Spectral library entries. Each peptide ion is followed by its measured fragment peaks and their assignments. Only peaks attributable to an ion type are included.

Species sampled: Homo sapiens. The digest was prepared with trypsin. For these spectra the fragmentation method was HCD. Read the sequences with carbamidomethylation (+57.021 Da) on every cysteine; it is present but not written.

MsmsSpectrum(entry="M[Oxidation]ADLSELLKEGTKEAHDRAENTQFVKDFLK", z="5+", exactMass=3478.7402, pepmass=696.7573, ions=[(120.081,31,"immonium F"),(129.102,100,"y1-H2O"),(130.086,28,"y1-NH3"),(147.113,62,"y1"),(191.085,63,"a2"),(219.080,49,"b2"),(260.197,26,"y2"),(270.109,13,"b3-CH4SO"),(330.166,20,"internal LSE"),(334.107,43,"b3"),(407.264,29,"y3"),(448.766,10,"y7²⁺"),(504.279,27,"y4-H2O"),(522.290,22,"y4"),(650.388,32,"y5"),(683.955,38,"prec-CH4SO⁵⁺"),(684.155,92,"prec-CH4SO⁵⁺ M+1"),(684.355,70,"prec-CH4SO⁵⁺ M+2"),(684.554,35,"prec-CH4SO⁵⁺ M+3"),(712.350,24,"b7-CH4SO"),(749.455,30,"y6"),(778.732,17,"y20³⁺"),(821.747,35,"y21³⁺"),(864.445,25,"y22³⁺"),(864.778,52,"y22³⁺ M+1"),(896.527,39,"y7"),(902.139,20,"y23³⁺"),(959.996,12,"y16²⁺"),(1011.859,27,"y26³⁺"),(1024.513,13,"y17²⁺"),(1232.114,11,"y21²⁺")])
Confidence in the match: 99%

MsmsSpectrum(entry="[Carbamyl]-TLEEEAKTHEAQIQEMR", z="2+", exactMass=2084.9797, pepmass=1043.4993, ions=[(175.119,20,"y1"),(200.139,6,"internal AK"),(215.139,9,"internal LE-CO"),(240.134,29,"b2-H2O"),(241.081,7,"internal EE-H2O"),(243.134,8,"internal LE"),(258.144,6,"b2"),(259.092,23,"internal EE"),(306.159,29,"y2"),(330.130,5,"internal EEA"),(369.176,9,"b3-H2O"),(370.125,4,"internal EEE-H2O"),(372.175,10,"internal LEE"),(387.187,29,"b3"),(388.135,13,"internal EEE"),(435.202,11,"y3"),(459.172,5,"internal EEEA"),(473.225,9,"b8²⁺"),(499.251,4,"internal QIQE"),(516.228,22,"b4"),(546.233,5,"y4-NH3"),(563.260,21,"y4"),(571.274,5,"y9²⁺"),(612.791,4,"y10-H2O²⁺"),(645.269,9,"b5"),(676.342,16,"y5"),(685.846,16,"y11²⁺"),(721.364,16,"y12²⁺"),(776.883,5,"y13-H2O²⁺"),(785.881,6,"y13²⁺"),(786.387,9,"y6-H2O"),(804.401,19,"y6"),(841.898,4,"y14-NH3²⁺"),(850.403,10,"y14²⁺"),(875.439,46,"y7"),(905.924,5,"y15-H2O²⁺"),(914.928,9,"y15²⁺"),(928.423,4,"b8-NH3"),(945.451,8,"b8"),(971.466,12,"y16²⁺"),(1004.482,48,"y8"),(1034.486,6,"prec-H2O²⁺"),(1034.983,58,"prec-NH3²⁺"),(1124.517,5,"y9-NH3"),(1141.540,76,"y9"),(1224.570,8,"y10-H2O"),(1242.588,100,"y10"),(1370.681,32,"y11"),(1441.720,24,"y12"),(1570.760,17,"y13"),(1699.793,12,"y14")])
Confidence in the match: 99%

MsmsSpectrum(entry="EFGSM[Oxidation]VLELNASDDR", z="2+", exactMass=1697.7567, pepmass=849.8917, ions=[(120.082,2,"immonium F"),(175.120,16,"y1"),(217.064,3,"internal SM[Oxidation]-H2O"),(219.117,3,"internal M[Oxidation]V-CO"),(235.075,4,"internal SM[Oxidation]"),(247.111,2,"internal M[Oxidation]V"),(249.125,18,"a2"),(259.108,14,"b2-H2O"),(274.086,2,"internal GSM[Oxidation]-H2O"),(277.118,2,"b2"),(290.147,28,"y2"),(292.097,9,"internal GSM[Oxidation]"),(316.131,3,"b3-H2O"),(334.143,3,"b3"),(391.164,2,"internal GSM[Oxidation]V"),(403.163,9,"b4-H2O"),(405.174,7,"y3"),(492.208,17,"y4"),(550.201,27,"b5-H2O"),(563.245,20,"y5"),(603.279,3,"b6-CH4SO"),(639.281,3,"a6"),(649.267,21,"b6-H2O"),(660.260,3,"y6-NH3"),(667.276,3,"b6"),(677.287,46,"y6"),(716.366,2,"b7-CH4SO"),(762.350,7,"b7-H2O"),(790.373,51,"y7"),(817.891,4,"prec-CH4SO²⁺"),(891.388,3,"b8-H2O"),(901.403,10,"y8-H2O"),(919.416,78,"y8"),(1015.476,2,"y9-NH3"),(1032.500,100,"y9"),(1131.572,41,"y10"),(1214.610,8,"y11-CH4SO"),(1278.601,9,"y11"),(1358.668,7,"y13-CH4SO"),(1422.666,9,"y13")])
Confidence in the match: 99%

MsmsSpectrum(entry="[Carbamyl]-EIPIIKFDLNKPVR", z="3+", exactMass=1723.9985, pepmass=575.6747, ions=[(120.080,15,"immonium F"),(145.061,27,"a1"),(158.092,3,"y1-NH3"),(173.056,100,"b1"),(175.119,22,"y1"),(183.149,56,"internal IP-CO"),(197.128,3,"internal PV"),(211.144,57,"internal IP"),(242.186,15,"internal IK"),(276.168,3,"internal KF"),(286.139,7,"b2"),(307.192,3,"y5²⁺"),(324.228,13,"internal IPI"),(354.214,4,"y3-NH3"),(363.735,6,"y6²⁺"),(371.240,34,"y3"),(452.322,5,"internal PIIK"),(480.628,26,"y12³⁺"),(494.782,10,"y8²⁺"),(499.334,9,"y4"),(504.281,5,"internal IKFD"),(550.317,6,"y9-NH3²⁺"),(558.829,37,"y9²⁺"),(599.392,3,"internal PIIKF"),(606.858,5,"y10-NH3²⁺"),(613.377,15,"y5"),(615.371,45,"y10²⁺"),(671.912,15,"y11²⁺"),(711.928,4,"y12-NH3²⁺"),(714.417,6,"internal PIIKFD"),(720.439,50,"y12²⁺"),(726.461,24,"y6"),(776.981,3,"y13²⁺"),(841.487,33,"y7"),(971.529,4,"y8-NH3"),(988.556,72,"y8"),(1099.625,4,"y9-NH3"),(1116.650,43,"y9"),(1229.734,29,"y10"),(1342.818,4,"y11")])
Confidence in the match: 99%

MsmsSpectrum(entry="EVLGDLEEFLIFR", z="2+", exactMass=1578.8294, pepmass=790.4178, ions=[(120.081,29,"immonium F"),(171.113,4,"internal LG"),(175.119,20,"y1"),(185.164,8,"internal VL-CO"),(199.180,7,"internal LI-CO"),(201.123,83,"a2"),(211.107,12,"b2-H2O"),(213.159,2,"internal VL"),(215.140,3,"internal LE-CO"),(227.176,2,"internal LI"),(229.118,58,"b2"),(243.135,10,"internal LE"),(286.139,42,"internal LGD"),(322.186,20,"y2"),(324.192,12,"b3-H2O"),(342.202,3,"b3"),(371.229,3,"a4"),(399.223,3,"b4"),(415.181,2,"internal GDLE"),(435.269,13,"y3"),(496.240,10,"b5-H2O"),(514.247,2,"b5"),(548.356,11,"y4"),(695.424,30,"y5"),(806.454,2,"y6-H2O"),(824.467,39,"y6"),(935.494,3,"y7-H2O"),(936.482,2,"y7-NH3"),(953.505,59,"y7"),(1066.593,42,"y8"),(1164.603,2,"y9-NH3"),(1181.624,28,"y9"),(1220.637,3,"y10-H2O"),(1238.638,100,"y10"),(1333.716,2,"y11-H2O"),(1351.723,51,"y11")])
Confidence in the match: 99%